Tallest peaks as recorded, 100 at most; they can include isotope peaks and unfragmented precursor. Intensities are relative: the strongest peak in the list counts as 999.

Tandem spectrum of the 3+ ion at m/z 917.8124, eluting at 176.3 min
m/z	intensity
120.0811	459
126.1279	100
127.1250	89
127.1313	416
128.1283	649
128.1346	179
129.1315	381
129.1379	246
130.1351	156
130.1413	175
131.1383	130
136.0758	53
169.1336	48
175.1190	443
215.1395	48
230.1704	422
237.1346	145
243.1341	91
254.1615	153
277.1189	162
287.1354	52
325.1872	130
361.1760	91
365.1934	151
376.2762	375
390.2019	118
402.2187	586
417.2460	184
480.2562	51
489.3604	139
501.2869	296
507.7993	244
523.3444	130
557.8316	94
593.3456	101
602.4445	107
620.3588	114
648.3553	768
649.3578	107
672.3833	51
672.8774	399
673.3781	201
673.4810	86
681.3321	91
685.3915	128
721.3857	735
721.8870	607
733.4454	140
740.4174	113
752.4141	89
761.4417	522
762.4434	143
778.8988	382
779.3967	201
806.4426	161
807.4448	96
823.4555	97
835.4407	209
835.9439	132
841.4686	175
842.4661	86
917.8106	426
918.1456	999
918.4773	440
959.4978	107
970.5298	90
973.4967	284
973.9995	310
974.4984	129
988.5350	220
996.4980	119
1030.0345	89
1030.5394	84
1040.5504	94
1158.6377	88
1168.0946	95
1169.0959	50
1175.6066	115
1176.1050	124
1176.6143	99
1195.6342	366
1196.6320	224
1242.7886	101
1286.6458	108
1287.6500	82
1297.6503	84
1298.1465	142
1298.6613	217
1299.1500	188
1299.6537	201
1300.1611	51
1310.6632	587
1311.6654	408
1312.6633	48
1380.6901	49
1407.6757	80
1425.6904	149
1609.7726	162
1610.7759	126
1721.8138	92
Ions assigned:
y1 175.1190
y3 417.2460
y6 806.4426
y9 1195.6342
y10 1310.6632
y11 1425.6904
y13 1609.7726
y19^2 1175.6066
b2 402.2187
b3 501.2869
b4 648.3553
b5 761.4417
b7^2 507.7993
b9^2 620.3588
b11^2 721.3857
b12^2 778.8988
b13^2 835.4407
b15^2 973.4967
b16^2 1030.0345
b18^2 1168.0946
y2-NH3 287.1354
y11-H2O 1407.6757
a5 733.4454
precursor^3 917.8106
internal-EI-CO 215.1395
internal-EI 243.1341
internal-PR 254.1615
internal-FE 277.1189
internal-LFE 390.2019
internal-PRQPSN[Deamidated] 681.3321
imm F 120.0811
whole tag 230.1704
reporter 126.1279
reporter 127.1250
reporter 127.1313
reporter 128.1283
reporter 128.1346
reporter 129.1315
reporter 129.1379
reporter 130.1351
reporter 130.1413
reporter 131.1383
b4 M+1 649.3578
b11^2 M+1 721.8870
b5 M+1 762.4434
b12^2 M+1 779.3967
y6 M+1 807.4448
b13^2 M+1 835.9439
precursor^3 M+1 918.1456
precursor^3 M+2 918.4773
b15^2 M+1 973.9995
b15^2 M+2 974.4984
b16^2 M+1 1030.5394
y19^2 M+1 1176.1050
y19^2 M+2 1176.6143
y9 M+1 1196.6320
y10 M+1 1311.6654
y10 M+2 1312.6633
y13 M+1 1610.7759
Sequences that fit: {"[TMT6plex]-GDVFIPRQPSN[Deamidated]DLFEIFEIER": 0.99}
Calculated mass: 2750.4118 Da | Error: +1.3 ppm | Explained intensity: 75% | Backbone bonds with an ion: 15 of 20 | Source protein: Nephronectin (NPNT, Q6UXI9) | Taxon: Homo sapiens

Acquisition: Species: Homo sapiens. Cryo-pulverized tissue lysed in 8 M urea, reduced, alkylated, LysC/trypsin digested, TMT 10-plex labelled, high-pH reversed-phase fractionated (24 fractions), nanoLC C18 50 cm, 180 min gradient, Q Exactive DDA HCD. The sample: material: lung tissue; clinical group: never-smoker lung adenocarcinoma without EGFR or ALK alteration; extract: tryptic peptides, high-pH reversed-phase fraction, global proteome; fraction: 13. The proteins had been digested by trypsin. Peptides were fragmented with HCD and the spectra were recorded on Q Exactive.